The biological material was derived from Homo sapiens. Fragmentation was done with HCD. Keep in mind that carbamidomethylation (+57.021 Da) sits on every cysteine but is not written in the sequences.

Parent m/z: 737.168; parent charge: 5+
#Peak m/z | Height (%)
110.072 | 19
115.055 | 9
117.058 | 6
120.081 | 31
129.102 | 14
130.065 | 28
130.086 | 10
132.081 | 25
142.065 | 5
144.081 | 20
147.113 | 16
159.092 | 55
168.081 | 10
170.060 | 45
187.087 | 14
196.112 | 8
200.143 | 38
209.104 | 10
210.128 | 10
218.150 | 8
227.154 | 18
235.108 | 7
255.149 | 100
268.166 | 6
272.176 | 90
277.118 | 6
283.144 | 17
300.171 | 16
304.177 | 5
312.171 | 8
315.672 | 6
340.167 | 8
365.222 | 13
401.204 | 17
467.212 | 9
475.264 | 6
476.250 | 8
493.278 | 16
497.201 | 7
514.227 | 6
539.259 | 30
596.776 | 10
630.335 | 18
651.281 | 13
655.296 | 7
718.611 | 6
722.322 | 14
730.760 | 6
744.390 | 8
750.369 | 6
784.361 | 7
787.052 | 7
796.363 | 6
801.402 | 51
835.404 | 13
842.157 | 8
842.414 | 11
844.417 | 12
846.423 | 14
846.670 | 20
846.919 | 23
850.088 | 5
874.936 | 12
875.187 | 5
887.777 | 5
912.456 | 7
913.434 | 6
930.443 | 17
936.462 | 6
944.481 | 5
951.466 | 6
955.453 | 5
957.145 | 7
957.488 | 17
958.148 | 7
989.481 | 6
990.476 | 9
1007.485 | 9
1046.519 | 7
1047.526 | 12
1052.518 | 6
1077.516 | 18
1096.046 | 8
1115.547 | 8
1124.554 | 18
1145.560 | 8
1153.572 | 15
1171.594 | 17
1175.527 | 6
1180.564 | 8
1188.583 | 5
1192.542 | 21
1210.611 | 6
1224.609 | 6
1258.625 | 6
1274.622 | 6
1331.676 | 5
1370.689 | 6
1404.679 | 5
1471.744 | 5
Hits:
1. WLGNDNIHALTAQGSSELRVDLVDFEGNHQFAK - secure, 99%
Modified residues: none; Formula: C162H245N47O52; Theoretical neutral mass: 3680.7972 Da; Matched intensity: 44%; Backbone bonds with an ion: 19 of 32; Measured neutral mass: 3680.804 Da; Residues the ladder does not order: W1-L2, G3-I7, H8-A9, T11-A12, S16-E17, L18-D21, L22-V23, G27-N28
Fragment assignments: 147.113 [y1], 218.150 [y2], 365.222 [y3], 493.278 [y4], 630.335 [y5], 315.672 [y5 2+], 801.402 [y7], 401.204 [y7 2+], 930.443 [y8], 1077.516 [y9], 539.259 [y9 2+], 1192.542 [y10], 596.776 [y10 2+], 1404.679 [y12], 944.481 [y16 2+], 1052.518 [y18 2+], 1096.046 [y19 2+], 1124.554 [y20 2+], 1188.583 [y21 2+], 1274.622 [y23 2+], 850.088 [y23 3+], 887.777 [y24 3+], 957.145 [y26 3+], 300.171 [b2], 129.102 [y1-H2O], 130.086 [y1-NH3], 475.264 [y4-H2O], 476.250 [y4-NH3], 1175.527 [y10-NH3], 1115.547 [y20-H2O 2+], 796.363 [b7-NH3], 467.212 [b8-NH3 2+], 272.176 [a2], 209.104 [internal HA], 277.118 [internal FE], 110.072 [H immonium], 120.081 [F immonium], 159.092 [W immonium]